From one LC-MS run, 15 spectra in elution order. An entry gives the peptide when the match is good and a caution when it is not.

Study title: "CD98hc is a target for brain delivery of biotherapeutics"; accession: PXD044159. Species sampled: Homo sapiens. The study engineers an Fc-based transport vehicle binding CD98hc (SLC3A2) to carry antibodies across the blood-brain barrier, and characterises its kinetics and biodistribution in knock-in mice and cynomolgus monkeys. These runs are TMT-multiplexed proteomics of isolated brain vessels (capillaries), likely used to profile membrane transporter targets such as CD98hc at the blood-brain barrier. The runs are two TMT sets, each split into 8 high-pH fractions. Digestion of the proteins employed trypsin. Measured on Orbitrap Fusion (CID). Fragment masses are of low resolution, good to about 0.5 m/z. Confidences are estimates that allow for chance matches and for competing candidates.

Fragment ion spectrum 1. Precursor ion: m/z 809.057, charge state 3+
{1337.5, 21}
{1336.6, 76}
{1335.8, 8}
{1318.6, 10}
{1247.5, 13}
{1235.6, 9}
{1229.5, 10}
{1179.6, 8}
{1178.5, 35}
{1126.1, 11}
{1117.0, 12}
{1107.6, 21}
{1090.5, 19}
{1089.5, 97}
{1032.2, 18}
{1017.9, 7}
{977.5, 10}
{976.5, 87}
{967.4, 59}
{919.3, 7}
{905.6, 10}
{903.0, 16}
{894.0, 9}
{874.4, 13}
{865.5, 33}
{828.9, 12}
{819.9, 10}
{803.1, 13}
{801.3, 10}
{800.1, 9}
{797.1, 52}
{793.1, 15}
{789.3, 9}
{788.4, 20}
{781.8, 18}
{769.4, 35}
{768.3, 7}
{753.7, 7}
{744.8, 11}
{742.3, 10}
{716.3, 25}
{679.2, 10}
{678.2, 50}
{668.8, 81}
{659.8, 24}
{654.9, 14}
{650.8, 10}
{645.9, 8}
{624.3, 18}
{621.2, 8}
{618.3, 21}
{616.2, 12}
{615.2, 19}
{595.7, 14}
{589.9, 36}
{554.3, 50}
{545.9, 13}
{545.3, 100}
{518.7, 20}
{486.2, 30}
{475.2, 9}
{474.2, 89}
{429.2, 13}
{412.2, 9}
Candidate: [TMT6plex]-GAAGP[Oxidation]P[Oxidation]GPP[Oxidation]GAAGTP[Oxidation]GLQGM[Oxidation]P[Oxidation]GER, weak, 60% / [TMT6plex]-GAAGP[Oxidation]P[Oxidation]GP[Oxidation]PGAAGTP[Oxidation]GLQGM[Oxidation]P[Oxidation]GER, very weak, 5%
Ion assignments for the leading candidate: y10++ (545.3), y10 (1089.5), y4 (474.2), y9 or b20++ (976.5), b14++ (668.8), b14 (1336.6), b20-H2O++ (967.4), y6 (678.2), b11++ (554.3), b12++ (589.9), b7 (769.4), b12 (1178.5), b18-H2O++ (865.5), b4 (486.2), b15-H2O++ (716.3), y13++ or b14-H2O++ (659.8), b14 isotope (1337.5), b13++ (618.3), b11 (1107.6), y12-H2O++ (615.2), y10 isotope (1090.5), y12++ (624.3), b19++ (903.0), y11++ (595.7), y12 (1247.5), prec-H2O+++ (803.1), b18++ (874.4), b3 (429.2), b23-H2O++ (1117.0), y17++ (828.9), b23++ (1126.1), b16-H2O++ (744.8), y12-H2O (1229.5), y13 (1318.6), y6 isotope (679.2), y13-H2O++ (650.8), b19-H2O++ (894.0), y4 isotope (475.2), b13 (1235.6), y5 (621.2), b12 isotope (1179.6), y8 (919.3), b16++ (753.7)

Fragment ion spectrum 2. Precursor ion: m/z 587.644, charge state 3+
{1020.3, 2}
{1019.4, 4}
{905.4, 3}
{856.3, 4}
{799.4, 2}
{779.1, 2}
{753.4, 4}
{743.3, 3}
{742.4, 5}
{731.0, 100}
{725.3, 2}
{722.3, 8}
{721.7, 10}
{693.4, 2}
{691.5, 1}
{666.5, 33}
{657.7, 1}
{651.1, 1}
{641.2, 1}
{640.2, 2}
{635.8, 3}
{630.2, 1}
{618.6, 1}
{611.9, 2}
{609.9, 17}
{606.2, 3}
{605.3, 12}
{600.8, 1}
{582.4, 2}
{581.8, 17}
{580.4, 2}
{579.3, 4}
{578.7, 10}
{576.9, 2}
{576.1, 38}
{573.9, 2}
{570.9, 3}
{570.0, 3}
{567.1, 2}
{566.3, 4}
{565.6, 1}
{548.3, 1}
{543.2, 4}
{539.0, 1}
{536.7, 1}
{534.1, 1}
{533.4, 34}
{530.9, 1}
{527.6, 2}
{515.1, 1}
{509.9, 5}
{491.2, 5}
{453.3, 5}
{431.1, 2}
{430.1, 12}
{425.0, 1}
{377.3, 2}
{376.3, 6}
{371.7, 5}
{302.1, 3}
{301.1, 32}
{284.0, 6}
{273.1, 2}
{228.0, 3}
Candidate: YHEISIIYHNDK[TMT6plex], very strong, 99%
Modified residues: a TMT 6/10/11-plex tag on K12 | Explained intensity: 74%
Ion assignments: y10++ (731.0), y11+++ (533.4), y9++ (666.5), b2 (301.1), y8++ (609.9), prec-H2O+++ (581.8), y3 (605.3), b3 (430.1), y10-H2O++ (721.7), b9++ (578.7), y1 (376.3), y5++ (453.3), y6++ (509.9), y2 (491.2), y4 (742.4), b4 (543.2), y7++ (566.3), b8 (1019.4), b7 (856.3), y5 (905.4), b10++ (635.8), y3 isotope (606.2), a2 (273.1), b11++ (693.4), y1 isotope (377.3), b8 isotope (1020.3), b3 isotope (431.1)

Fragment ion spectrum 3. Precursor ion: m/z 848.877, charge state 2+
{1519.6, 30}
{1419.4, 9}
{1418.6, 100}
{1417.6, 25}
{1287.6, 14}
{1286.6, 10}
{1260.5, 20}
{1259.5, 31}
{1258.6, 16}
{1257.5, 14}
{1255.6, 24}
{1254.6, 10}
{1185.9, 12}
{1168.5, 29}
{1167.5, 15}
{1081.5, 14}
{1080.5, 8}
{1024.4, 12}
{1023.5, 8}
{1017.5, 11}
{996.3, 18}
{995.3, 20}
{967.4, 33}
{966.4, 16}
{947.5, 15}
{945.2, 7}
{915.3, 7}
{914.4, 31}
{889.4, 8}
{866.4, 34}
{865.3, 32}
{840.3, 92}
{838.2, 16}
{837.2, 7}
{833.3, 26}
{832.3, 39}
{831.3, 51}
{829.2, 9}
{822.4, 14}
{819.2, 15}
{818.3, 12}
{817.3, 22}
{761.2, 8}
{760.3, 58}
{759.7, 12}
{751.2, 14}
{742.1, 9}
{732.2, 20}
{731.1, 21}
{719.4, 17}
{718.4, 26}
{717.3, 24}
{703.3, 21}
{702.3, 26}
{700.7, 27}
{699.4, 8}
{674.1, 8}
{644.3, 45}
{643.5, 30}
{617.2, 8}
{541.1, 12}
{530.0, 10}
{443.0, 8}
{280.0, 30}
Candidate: [TMT6plex]-AQC[Carbamidomethyl]IYTGGSSYTC[Carbamidomethyl], very strong, 99%
Modified residues: a TMT 6/10/11-plex tag on the N-terminus, carbamidomethylation on C3 and carbamidomethylation on C13 | Explained intensity: 23%
Ion assignments: y8 (832.3), b5 (865.3), y2 (280.0), b4 (702.3), y8 isotope (833.3), b11 (1417.6), y7 (731.1), y9 (995.3), b6 (966.4), b9 (1167.5), b10 (1254.6), y4 (530.0), y5 (617.2), y3 (443.0), b7 (1023.5), b8 (1080.5), y6 (674.1), a5 (837.2)

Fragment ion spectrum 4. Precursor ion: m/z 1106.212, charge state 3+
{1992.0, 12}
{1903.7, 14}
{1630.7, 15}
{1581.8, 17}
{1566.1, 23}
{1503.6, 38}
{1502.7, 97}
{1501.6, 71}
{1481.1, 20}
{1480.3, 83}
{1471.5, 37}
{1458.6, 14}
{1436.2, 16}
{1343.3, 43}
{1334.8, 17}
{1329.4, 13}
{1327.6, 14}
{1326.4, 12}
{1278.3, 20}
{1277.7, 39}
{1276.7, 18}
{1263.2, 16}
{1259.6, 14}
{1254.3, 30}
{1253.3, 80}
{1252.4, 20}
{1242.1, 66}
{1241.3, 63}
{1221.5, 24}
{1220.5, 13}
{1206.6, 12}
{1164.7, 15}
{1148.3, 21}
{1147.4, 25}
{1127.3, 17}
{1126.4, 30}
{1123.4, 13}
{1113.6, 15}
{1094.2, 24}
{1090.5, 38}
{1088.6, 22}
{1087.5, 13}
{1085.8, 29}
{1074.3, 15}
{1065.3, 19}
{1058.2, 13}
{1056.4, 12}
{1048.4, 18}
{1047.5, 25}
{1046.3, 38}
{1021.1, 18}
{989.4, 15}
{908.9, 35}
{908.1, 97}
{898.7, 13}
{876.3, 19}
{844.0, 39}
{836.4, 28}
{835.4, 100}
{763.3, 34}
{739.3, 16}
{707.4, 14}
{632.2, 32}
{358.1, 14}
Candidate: [TMT6plex]-GAPPPGEPGLSHSGSEQPEQ[Deamidated]TGLLMGGASGGAR, strong, 85%
Modified residues: a TMT 6/10/11-plex tag on the N-terminus and deamidation on Q20 | Explained intensity: 56%
Ion assignments: b7 (835.4), y16 (1502.7), b17++ (908.1), y31++ (1480.3), y26++ (1241.3), b25++ (1343.3), b16++ (844.0), b24++ (1277.7), y16 isotope (1503.6), y12 (1046.3), y9 (763.3), y8 (632.2), b20++ (1085.8), b7 isotope (836.4), y13 (1147.4), y12 isotope (1047.5), b23++ (1221.5), y13 isotope (1148.3), y10 (876.3), b19++ (1021.1), y14 (1276.7), y28++ (1334.8), y24++ or b22++ (1164.7), y17 (1630.7), y11 or b9 (989.4), b2 (358.1), b13++ (707.4), y20 (1903.7), y14-NH3 (1259.6), b12 (1326.4)

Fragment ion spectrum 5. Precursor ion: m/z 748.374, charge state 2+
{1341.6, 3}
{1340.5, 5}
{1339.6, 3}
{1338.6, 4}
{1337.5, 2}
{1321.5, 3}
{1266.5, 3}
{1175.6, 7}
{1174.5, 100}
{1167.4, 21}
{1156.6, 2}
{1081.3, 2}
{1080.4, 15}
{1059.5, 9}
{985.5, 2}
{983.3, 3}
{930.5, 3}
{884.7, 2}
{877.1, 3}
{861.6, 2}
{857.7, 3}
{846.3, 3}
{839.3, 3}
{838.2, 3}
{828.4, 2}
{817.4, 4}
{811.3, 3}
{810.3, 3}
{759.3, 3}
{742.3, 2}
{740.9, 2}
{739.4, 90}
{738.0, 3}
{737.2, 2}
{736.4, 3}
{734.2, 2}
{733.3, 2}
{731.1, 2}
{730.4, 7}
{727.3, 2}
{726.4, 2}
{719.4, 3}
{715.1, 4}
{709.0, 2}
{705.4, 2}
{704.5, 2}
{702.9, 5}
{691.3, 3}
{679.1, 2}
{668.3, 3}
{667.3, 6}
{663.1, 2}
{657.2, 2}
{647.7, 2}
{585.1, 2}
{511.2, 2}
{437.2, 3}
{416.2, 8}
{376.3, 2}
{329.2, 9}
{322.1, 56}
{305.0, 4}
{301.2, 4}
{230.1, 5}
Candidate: [TMT6plex]-VSPGSC[Carbamidomethyl]LEDFR, very strong, 99%
Modified residues: a TMT 6/10/11-plex tag on the N-terminus and carbamidomethylation on C6 | Explained intensity: 72%
Ion assignments: b9 (1174.5), prec-H2O++ (739.4), y2 (322.1), y10 (1167.4), y9 (1080.4), b1 (329.2), b8 (1059.5), b2 (416.2), b9 isotope (1175.6), y2-NH3 (305.0), a1 (301.2), b6 (817.4), b7 (930.5), b10 (1321.5), y6 (839.3), y3 (437.2), b9-H2O (1156.6), y9 isotope (1081.3)

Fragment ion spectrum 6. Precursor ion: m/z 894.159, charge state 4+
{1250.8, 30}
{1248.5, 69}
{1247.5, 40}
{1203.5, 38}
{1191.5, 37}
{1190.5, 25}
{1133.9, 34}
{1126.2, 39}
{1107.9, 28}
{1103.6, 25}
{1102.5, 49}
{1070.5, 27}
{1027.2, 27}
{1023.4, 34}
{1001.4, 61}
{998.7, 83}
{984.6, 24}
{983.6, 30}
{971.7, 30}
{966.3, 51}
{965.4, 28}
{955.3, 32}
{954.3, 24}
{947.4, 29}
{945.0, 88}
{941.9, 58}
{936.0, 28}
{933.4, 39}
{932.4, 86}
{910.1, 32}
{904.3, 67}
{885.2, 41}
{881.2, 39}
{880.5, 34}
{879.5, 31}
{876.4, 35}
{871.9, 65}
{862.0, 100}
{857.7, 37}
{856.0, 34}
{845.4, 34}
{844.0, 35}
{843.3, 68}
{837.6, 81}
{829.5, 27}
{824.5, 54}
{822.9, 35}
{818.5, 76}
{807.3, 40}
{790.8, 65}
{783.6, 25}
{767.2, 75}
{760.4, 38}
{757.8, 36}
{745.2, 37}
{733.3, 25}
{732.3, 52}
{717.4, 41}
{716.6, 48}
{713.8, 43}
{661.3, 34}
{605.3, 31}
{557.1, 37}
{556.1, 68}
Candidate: [TMT6plex]-MVQEQC[Carbamidomethyl]C[Carbamidomethyl]HSQLEELHC[Carbamidomethyl]ATGISLANEQDR picked at isotope +1, strong, 85%
Modified residues: a TMT 6/10/11-plex tag on the N-terminus, carbamidomethylation on C6, carbamidomethylation on C7 and carbamidomethylation on C16 | Explained intensity: 21%
Ion assignments: b13++ (945.0), y8 (932.4), b14++ (1001.4), y6 (732.3), y10 (1102.5), b4 (717.4), y8 isotope (933.4), y11 (1203.5), y7 or b5 (845.4), y5 (661.3), b23+++ or y17++ (971.7), y6 isotope (733.3), y10 isotope (1103.6)

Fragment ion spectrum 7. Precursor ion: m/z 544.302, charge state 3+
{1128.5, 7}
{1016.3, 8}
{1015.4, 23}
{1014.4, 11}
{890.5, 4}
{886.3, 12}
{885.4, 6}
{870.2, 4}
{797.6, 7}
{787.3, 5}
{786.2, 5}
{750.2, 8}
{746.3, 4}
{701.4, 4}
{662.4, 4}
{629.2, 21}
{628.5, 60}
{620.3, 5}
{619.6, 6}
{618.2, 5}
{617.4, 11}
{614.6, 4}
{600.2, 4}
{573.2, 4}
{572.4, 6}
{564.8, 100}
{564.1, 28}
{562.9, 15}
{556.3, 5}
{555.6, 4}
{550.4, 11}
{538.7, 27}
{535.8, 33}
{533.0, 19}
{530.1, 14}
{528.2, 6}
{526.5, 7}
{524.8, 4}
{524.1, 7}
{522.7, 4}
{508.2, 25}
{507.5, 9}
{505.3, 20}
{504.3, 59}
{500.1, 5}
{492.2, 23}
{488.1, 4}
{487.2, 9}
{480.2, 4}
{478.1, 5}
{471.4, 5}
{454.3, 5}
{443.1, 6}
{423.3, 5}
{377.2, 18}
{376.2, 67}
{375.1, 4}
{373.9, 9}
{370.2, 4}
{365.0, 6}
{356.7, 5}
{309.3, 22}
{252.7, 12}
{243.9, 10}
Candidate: GIHYWEVELQK[TMT6plex], strong, 90%
Modified residues: a TMT 6/10/11-plex tag on K11 | Explained intensity: 54%
Ion assignments: b9++ (564.8), y1 (376.2), b10++ (628.5), y2 (504.3), prec-H2O+++ (538.7), b8++ (508.2), y3++ (309.3), y2 isotope (505.3), y1 isotope (377.2), y2++ (252.7), b8 (1014.4), y3 (617.4), y4++ (373.9), b7 (885.4), y3 isotope (618.2), y5++ (423.3), b4 (471.4), y8++ (662.4)

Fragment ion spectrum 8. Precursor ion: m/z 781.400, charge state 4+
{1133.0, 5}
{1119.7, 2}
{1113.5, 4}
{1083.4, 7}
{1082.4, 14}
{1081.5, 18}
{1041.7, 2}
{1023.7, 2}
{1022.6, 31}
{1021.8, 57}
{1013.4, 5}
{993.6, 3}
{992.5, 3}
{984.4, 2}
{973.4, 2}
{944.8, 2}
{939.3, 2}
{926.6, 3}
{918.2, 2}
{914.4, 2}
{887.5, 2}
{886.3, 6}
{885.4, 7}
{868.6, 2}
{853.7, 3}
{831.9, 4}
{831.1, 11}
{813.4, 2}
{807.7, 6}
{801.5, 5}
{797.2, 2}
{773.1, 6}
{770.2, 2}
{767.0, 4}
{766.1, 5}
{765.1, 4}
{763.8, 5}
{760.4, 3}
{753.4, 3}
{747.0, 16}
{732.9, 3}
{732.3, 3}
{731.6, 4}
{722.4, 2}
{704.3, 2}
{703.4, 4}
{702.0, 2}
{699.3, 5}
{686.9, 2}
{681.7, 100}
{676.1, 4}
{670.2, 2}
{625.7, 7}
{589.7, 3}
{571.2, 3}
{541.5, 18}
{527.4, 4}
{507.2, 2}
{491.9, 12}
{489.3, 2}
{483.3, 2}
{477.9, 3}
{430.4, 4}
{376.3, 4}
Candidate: NNASHVVYPVPGNLEEEEWVRPVMK[TMT6plex], very strong, 99%
Modified residues: a TMT 6/10/11-plex tag on K25 | Explained intensity: 57%
Ion assignments: y15+++ (681.7), y15++ (1021.8), b10 (1081.5), b10++ (541.5), y17+++ (747.0), b10 isotope (1082.4), b9++ (491.9), y11++ (831.1), b8 (885.4), y4 (703.4), y1 (376.3), b7 (722.4)

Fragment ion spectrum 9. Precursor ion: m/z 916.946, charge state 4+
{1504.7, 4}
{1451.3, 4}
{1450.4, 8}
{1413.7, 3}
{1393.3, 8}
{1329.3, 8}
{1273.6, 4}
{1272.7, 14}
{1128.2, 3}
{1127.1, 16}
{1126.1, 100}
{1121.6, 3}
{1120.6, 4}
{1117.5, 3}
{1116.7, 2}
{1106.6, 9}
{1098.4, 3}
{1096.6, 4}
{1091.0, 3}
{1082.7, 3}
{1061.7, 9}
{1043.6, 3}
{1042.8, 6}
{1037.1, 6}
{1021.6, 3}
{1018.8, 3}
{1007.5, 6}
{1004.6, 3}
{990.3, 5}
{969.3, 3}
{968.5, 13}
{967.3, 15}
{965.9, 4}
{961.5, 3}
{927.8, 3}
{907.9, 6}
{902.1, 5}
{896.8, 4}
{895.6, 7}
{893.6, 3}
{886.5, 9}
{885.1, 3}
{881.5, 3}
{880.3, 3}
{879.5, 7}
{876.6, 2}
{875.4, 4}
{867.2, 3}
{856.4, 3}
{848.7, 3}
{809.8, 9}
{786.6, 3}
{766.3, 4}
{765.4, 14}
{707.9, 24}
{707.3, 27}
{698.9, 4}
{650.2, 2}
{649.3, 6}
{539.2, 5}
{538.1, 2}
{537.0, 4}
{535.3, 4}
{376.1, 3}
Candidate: [TMT6plex]-K[TMT6plex]PEDWDEEM[Oxidation]DGEWEPPVIQNPEYK[TMT6plex] picked at isotope +1, strong, 85%
Modified residues: a TMT 6/10/11-plex tag on the N-terminus, a TMT 6/10/11-plex tag on K1, oxidation on M9 and a TMT 6/10/11-plex tag on K24 | Explained intensity: 50%
Ion assignments: b14++ (1126.1), y10++ (707.3), y4 (765.4), b17++ (1272.7), b13++ (1061.7), b19++ (1393.3), b20++ (1450.4), b18++ (1329.3), y5 (879.5), y6 (1007.5), y2 (539.2), b5-H2O (1096.6), b10++ (875.4), y7 (1120.6), y4 isotope (766.3), y10 (1413.7), y5 isotope (880.3), y1 (376.1), y7 isotope (1121.6)

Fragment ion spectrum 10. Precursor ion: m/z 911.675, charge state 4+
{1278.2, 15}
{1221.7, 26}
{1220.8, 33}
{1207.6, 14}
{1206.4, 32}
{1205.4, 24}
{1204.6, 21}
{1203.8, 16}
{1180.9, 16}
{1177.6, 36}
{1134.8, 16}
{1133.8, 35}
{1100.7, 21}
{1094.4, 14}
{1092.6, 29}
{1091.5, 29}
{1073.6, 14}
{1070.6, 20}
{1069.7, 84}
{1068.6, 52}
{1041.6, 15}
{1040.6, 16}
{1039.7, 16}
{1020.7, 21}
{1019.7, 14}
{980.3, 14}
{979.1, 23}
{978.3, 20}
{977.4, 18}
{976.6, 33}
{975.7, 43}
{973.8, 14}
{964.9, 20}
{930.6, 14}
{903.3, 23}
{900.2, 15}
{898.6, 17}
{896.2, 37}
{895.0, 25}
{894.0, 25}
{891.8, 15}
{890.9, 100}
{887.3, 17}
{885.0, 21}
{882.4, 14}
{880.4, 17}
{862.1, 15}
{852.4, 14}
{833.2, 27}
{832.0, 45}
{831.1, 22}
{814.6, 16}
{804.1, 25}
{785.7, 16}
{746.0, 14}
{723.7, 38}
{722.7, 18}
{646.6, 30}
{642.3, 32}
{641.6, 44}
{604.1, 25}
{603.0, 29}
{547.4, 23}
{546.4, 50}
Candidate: [TMT6plex]-C[Carbamidomethyl]EEC[Carbamidomethyl]GLLLSSEGEC[Carbamidomethyl]QGC[Carbamidomethyl]YPLDGHILC[Carbamidomethyl]K[TMT6plex] picked at isotope +1, moderate, 70%
Ion assignments: y16++ (1068.6), y9++ (641.6), y14++ (975.7), b7 (1091.5), b8 (1204.6), b6 (978.3), b7-H2O (1073.6)

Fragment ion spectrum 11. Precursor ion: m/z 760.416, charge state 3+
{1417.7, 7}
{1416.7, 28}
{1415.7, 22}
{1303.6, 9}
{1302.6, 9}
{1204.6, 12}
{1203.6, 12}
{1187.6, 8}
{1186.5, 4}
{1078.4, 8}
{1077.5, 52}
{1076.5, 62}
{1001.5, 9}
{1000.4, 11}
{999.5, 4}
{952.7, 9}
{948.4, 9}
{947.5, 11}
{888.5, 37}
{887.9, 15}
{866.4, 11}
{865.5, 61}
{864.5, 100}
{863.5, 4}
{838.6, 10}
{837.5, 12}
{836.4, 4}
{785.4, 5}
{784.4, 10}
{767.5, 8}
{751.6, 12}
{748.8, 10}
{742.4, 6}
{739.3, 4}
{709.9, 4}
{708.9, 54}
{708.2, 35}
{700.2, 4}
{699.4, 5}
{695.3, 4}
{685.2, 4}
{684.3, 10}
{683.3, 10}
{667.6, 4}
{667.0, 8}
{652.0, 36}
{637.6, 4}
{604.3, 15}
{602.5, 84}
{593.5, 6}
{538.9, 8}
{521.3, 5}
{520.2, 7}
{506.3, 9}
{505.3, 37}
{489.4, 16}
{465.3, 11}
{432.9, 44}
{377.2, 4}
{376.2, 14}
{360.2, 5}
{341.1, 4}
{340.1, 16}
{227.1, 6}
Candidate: [TMT6plex]-EPNLTYEPQ[Deamidated]LPYVEK[TMT6plex], strong, 95%
Modified residues: a TMT 6/10/11-plex tag on the N-terminus, deamidation on Q9 and a TMT 6/10/11-plex tag on K15 | Explained intensity: 70%
Ion assignments: y5 (864.5), y8++ (602.5), b7 (1076.5), y5 isotope (865.5), b10++ (708.9), b7 isotope (1077.5), y5++ (432.9), y2 (505.3), b9++ (652.0), b10 (1415.7), y6++ (489.4), y3 (604.3), b13++ (887.9), y1 (376.2), y8 (1203.6), b6 (947.5), b4 (683.3), y10++ (748.8), b5 (784.4), b9 (1302.6), b14++ (952.7), b9 isotope (1303.6), y2 isotope (506.3), b7++ (538.9), y9++ (667.0), y4 (767.5), y8-H2O++ (593.5), b5 isotope (785.4), b10-H2O++ (699.4), y1 isotope (377.2), y10-H2O++ (739.3)

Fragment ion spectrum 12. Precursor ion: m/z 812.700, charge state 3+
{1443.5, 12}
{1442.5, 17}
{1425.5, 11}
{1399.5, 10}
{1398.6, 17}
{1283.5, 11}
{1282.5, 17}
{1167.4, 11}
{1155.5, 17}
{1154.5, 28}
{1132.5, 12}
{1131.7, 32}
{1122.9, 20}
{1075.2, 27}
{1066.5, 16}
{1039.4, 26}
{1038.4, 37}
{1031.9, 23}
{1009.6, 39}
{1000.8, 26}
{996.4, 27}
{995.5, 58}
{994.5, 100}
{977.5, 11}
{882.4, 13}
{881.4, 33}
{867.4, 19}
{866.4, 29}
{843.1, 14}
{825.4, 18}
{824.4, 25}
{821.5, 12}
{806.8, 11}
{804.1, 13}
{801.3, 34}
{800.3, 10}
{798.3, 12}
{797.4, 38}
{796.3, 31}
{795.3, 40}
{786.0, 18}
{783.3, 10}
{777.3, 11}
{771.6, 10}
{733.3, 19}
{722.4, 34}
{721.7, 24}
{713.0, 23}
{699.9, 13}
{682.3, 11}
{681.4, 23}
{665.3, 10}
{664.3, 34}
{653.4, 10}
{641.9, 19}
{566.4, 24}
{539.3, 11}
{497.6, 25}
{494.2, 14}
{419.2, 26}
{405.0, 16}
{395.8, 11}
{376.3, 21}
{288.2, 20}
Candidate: [TMT6plex]-TYGLC[Carbamidomethyl]GIC[Carbamidomethyl]DEN[Deamidated]GANDFMLR, strong, 90%
Modified residues: a TMT 6/10/11-plex tag on the N-terminus, carbamidomethylation on C5, carbamidomethylation on C8 and deamidation on N11 | Explained intensity: 63%
Ion assignments: b7 (994.5), b7 isotope (995.5), y6 (795.3), b16++ (1009.6), y9 (1038.4), b4 (664.3), b6 (881.4), b18++ (1131.7), y7 (866.4), b8 (1154.5), b17++ (1075.2), y9 isotope (1039.4), y3 (419.2), b5 (824.4), y12++ (721.7), y4 (566.4), y5 (681.4), y2 (288.2), y11++ (641.9), y7 isotope (867.4), b12++ (786.0), y12 (1442.5), b10 (1398.6), b8 isotope (1155.5), y11 (1282.5), b2 (494.2), b6 isotope (882.4), b10++ (699.9), y12 isotope (1443.5), b13++ (821.5), y11 isotope (1283.5), y12-NH3 (1425.5), y10 (1167.4), y5 isotope (682.3), b10 isotope (1399.5), b4 isotope (665.3)

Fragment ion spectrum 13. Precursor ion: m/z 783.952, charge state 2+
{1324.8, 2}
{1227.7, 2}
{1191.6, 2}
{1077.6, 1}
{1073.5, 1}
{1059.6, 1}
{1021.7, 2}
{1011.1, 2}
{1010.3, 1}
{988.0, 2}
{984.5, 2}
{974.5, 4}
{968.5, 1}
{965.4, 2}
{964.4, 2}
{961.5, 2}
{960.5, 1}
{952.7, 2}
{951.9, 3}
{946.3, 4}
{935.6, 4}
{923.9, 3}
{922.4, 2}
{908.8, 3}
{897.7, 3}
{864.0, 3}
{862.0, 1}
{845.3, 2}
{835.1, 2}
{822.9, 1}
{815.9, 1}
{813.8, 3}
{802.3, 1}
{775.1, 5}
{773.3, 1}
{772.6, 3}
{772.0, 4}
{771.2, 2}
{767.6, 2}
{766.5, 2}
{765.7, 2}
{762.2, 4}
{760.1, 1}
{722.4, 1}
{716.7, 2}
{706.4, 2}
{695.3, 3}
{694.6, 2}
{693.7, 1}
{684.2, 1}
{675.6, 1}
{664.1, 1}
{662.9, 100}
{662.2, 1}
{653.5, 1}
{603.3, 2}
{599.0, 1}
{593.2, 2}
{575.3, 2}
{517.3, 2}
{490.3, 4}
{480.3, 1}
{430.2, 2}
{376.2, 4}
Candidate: ELPPGVEELLNK[TMT6plex], very strong, 99%
Modified residues: a TMT 6/10/11-plex tag on K12 | Explained intensity: 54%
Ion assignments: y10++ (662.9), prec-H2O++ (775.1), y2 (490.3), y6 (974.5), y1 (376.2), y9 (1227.7), y3 (603.3), b9 (964.4), b9 isotope (965.4)

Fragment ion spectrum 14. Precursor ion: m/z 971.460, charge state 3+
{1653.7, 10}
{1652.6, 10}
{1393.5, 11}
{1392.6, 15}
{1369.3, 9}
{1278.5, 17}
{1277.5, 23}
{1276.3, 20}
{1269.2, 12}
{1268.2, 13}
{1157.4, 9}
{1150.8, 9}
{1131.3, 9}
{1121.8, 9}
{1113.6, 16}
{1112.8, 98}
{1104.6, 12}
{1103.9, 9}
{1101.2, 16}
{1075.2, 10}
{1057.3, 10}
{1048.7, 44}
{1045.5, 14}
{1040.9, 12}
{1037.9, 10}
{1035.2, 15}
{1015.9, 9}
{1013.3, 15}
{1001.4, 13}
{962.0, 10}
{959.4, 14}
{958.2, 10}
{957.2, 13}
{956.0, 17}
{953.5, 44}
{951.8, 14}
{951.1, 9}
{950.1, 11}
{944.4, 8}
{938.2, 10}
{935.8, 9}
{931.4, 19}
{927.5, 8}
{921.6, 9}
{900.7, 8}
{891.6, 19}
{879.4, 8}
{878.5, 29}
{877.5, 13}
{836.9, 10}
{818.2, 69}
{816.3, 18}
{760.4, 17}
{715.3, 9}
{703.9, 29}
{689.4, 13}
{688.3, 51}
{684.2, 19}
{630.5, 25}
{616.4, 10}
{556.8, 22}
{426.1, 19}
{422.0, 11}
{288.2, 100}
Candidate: [TMT6plex]-EIENYPHFFLDFENAQPTEGER picked at isotope +1, weak, 55% / [TMT6plex]-EIENYPHFFLDFEN[Deamidated]AQPTEGER, very weak, 25%
Ion assignments for the leading candidate: b16++ (1112.8), b11++ (818.2), y6 (688.3), b15++ (1048.7), b9++ (703.9), b5 (878.5), b8++ or y11-H2O++ (630.5), y11 (1277.5), b7++ (556.8), b19++ (1276.3), b12++ or y15-H2O++ (891.6), y7 (816.3), y11 isotope (1278.5), b10++ (760.4), b13++ (956.0), b14++ (1013.3), y12 (1392.6), y6 isotope (689.4), y9 (1001.4), y12 isotope (1393.5), y14 isotope (1653.7), y14 (1652.6), b4 (715.3), b21++ (1369.3), y15++ (900.7), b5 isotope (879.4)

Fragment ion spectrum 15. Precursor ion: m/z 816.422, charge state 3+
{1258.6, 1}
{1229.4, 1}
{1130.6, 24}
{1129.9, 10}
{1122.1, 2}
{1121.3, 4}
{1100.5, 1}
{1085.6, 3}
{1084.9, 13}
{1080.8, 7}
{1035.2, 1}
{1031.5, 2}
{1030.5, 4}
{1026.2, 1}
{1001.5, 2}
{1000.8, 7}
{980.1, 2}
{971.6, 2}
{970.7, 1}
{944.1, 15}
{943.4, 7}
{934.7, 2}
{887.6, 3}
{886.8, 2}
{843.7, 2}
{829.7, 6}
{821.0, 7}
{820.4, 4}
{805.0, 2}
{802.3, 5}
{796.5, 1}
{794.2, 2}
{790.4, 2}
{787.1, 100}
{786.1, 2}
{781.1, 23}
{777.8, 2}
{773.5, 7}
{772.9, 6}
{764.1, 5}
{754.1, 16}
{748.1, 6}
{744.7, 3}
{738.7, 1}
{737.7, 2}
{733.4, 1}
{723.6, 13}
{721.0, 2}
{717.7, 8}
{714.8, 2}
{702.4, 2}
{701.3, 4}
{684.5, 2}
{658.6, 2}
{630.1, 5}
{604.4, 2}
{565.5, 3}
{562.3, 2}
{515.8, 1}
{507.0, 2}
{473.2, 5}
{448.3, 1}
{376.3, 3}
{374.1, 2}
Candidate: [TMT6plex]-IESSSPTVVEGQTLDLNC[Carbamidomethyl]VVA, strong, 90%
Modified residues: a TMT 6/10/11-plex tag on the N-terminus and carbamidomethylation on C18 | Explained intensity: 39%
Ion assignments: b20+++ (787.1), b19++ or b9 (1129.9), b17++ (1000.8), b18++ (1080.8), b13++ (772.9), b14++ (829.7), b10++ (630.1), b8 (1030.5), y7 (790.4), b8 isotope (1031.5)